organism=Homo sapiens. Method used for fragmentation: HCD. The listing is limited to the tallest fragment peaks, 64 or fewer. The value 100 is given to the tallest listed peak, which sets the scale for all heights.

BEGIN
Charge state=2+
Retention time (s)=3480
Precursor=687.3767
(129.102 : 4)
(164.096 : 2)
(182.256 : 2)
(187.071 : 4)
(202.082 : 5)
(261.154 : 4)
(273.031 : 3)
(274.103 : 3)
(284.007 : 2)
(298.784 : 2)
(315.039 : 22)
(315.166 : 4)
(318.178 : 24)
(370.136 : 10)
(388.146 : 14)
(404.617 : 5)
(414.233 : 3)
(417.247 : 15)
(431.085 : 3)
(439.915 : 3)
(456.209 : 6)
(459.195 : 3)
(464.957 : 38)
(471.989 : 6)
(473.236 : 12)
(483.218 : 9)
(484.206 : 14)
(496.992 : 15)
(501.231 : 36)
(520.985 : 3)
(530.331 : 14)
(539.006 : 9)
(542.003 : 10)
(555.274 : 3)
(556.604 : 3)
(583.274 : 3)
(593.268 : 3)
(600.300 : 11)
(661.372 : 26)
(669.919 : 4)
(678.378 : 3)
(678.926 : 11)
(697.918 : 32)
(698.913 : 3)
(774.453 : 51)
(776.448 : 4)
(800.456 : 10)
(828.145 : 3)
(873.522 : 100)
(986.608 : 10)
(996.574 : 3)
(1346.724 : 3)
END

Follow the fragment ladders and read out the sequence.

The 2+ precursor at m/z 687.3767 corresponds to a neutral mass of 1372.739 Da.

y ions in order from the C-terminus, measured from water plus a proton (19.018):
y2 261.154: +242.136 = tentatively E + L/I, or K + N, order unknown
y3 318.178: +57.024 = G
y4 417.247: +99.069 = V
y5 530.331: +113.084 = L/I
y6 661.372: +131.041 = M
y7 774.453: +113.081 = L/I
y8 873.522: +99.069 = V
y9 986.608: +113.086 = L/I
Delta (MH+ - last y): 387.14 = residues not identified by this step

b series, N-terminal residue first, counted from a proton (1.007):
b 187.071: +186.064 = tentatively W, or A + D, or E + G, order unknown
b 274.103: +87.032 = S
b 388.146: +114.043 = N
b 501.231: +113.085 = L/I
b 600.300: +99.069 = V

The steps fix <186.064>SNLVLMLVG<242.136>, where a mass stands for residues that they leave open. L = Leu or Ile.

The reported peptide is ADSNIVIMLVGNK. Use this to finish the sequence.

The gap of 186.064 is AD, calculated 186.064.
The gap of 242.136 is NK, calculated 242.138.
Peptide mass: 1372.738 Da (calculated).

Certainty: 99%
Fragment assignments: 873.522 y8, 774.453 y7, 501.231 b5, 661.372 y6, 318.178 y3, 417.247 y4, 484.206 b5-NH3, 388.146 b4, 530.331 y5, 473.236 a5, 600.300 b6, 370.136 b4-H2O, 986.608 y9, 483.218 b5-H2O, 202.082 int(SN), 129.102 y1-H2O, 315.166 int(SNI), 261.154 y2, 187.071 b2, 583.274 b6-NH3, 678.378 parent-H2O++, 274.103 b3, 414.233 int(SNIV)